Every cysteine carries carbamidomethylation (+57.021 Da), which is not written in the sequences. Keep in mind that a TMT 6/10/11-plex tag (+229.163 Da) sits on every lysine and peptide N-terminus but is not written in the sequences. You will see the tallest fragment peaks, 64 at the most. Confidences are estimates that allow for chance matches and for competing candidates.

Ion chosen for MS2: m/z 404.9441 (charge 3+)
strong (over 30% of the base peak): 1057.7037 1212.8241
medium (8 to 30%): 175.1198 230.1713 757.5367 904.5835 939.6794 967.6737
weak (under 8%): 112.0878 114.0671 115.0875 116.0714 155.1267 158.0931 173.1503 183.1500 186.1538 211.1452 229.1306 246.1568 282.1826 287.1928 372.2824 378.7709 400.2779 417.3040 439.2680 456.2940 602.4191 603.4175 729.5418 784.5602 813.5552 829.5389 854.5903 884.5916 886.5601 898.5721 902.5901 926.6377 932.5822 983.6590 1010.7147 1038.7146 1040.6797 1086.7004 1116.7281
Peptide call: GLKPLAR
P(correct): 99%
PTMs: only the fixed ones; Precursor error: -1.2 ppm; Share of listed intensity explained: 63%; Bonds covered: 6 of 6; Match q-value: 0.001; Protein: Beta-ketothiolase BktB (bktB, Q0KBP1); Position in protein: 270-276; Precursor neutral mass: 1211.810 Da
Ion assignments:
- prec, 1212.8241
- b3, 757.5367
- y1, 175.1198
- b5, 967.6737
- a5, 939.6794
- intact tag, 230.1713
- a3, 729.5418
- b6, 1038.7146
- y4, 456.2940
- y1-NH3, 158.0931
- a6, 1010.7147
- immonium R-NH3, 112.0878
- y5, 813.5552
- b2, 400.2779
- b4, 854.5903
- y2-NH3, 229.1306
- b1, 287.1928
- y4-NH3, 439.2680
- y6, 926.6377
- a2, 372.2824
- internal-PLA, 282.1826
- y2, 246.1568

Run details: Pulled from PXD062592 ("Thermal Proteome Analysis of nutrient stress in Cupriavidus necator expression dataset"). Organism of origin: Cupriavidus necator H16. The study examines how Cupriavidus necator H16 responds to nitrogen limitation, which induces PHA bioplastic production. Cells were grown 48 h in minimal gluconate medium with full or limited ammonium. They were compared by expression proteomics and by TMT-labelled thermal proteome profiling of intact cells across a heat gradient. Sample conditions: strain: H16; material: cells. Digested with trypsin. Note that the instrument was Q Exactive. These are deconvoluted peaks, so an ion of higher charge, the precursor included, can appear at its 1+ m/z.